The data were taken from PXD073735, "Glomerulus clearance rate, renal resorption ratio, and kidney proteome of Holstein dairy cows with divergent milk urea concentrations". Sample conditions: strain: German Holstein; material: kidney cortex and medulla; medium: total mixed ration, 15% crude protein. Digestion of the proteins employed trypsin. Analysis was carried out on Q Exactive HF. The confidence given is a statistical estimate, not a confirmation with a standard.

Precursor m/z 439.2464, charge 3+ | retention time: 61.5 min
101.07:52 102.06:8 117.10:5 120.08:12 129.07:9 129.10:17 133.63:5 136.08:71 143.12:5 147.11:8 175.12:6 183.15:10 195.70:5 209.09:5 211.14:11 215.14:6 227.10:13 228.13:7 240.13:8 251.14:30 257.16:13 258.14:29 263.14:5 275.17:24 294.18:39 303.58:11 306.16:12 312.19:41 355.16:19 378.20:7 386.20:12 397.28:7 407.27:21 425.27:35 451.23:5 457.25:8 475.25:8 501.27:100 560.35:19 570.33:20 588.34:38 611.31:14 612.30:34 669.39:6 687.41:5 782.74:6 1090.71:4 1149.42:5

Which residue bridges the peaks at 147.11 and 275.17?
The difference is 128.06, which corresponds to glutamine (Q), residue mass 128.06.

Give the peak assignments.
- 501.27: y4
- 136.08: imm(Y)
- 101.07: imm(Q)
- 312.19: b3
- 294.18: b3-H2O
- 588.34: b5
- 425.27: b4
- 612.30: y5-NH3
- 251.14: y4++
- 258.14: y2-NH3
- 275.17: y2
- 407.27: b4-H2O
- 570.33: b5-H2O
- 560.35: a5
- 355.16: internal QPE
- 129.10: y1-H2O
- 611.31: y5-H2O
- 257.16: y2-H2O
- 227.10: internal PE
- 386.20: y3-H2O
- 306.16: y5-H2O++
- 211.14: b2
- 183.15: a2
- 147.11: y1
- 102.06: imm(E)
- 228.13: internal VQ
- 397.28: a4
- 378.20: internal TIY
- 669.39: b6-H2O
- 215.14: internal LT
- 687.41: b6
- 209.09: internal PE-H2O

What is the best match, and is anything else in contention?
PLTIYVQPEQK
Conf.: high, 99%

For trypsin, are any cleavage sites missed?
No.

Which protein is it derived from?
Glutamyl aminopeptidase (ENPEP, Q32LQ0), residues 308 to 318.